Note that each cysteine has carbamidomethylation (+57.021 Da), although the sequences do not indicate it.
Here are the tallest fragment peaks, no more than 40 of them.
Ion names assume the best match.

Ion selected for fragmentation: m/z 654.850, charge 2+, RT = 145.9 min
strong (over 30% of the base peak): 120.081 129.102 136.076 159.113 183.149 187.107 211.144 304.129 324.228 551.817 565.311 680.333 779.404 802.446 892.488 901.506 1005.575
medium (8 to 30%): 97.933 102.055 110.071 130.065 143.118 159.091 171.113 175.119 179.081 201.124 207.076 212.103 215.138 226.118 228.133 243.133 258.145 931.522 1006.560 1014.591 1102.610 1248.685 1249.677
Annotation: 136.076 (imm. Y), 175.119 (y1), 179.081 (a1), 183.149 (internal PL-CO), 207.076 (b1), 211.144 (internal PL), 304.129 (b2), 324.228 (internal PLL), 551.817 (y9++), 565.311 (y4), 680.333 (y5), 779.404 (y6), 892.488 (y7), 1005.575 (y8)
Candidate: [+43.0058]-YPLLVDLYNR (prob. 0.80)

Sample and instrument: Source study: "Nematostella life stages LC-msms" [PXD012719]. Taxonomy: Nematostella vectensis. Proteolysis: trypsin. Instrument used: Q Exactive. Fragmentation used: HCD.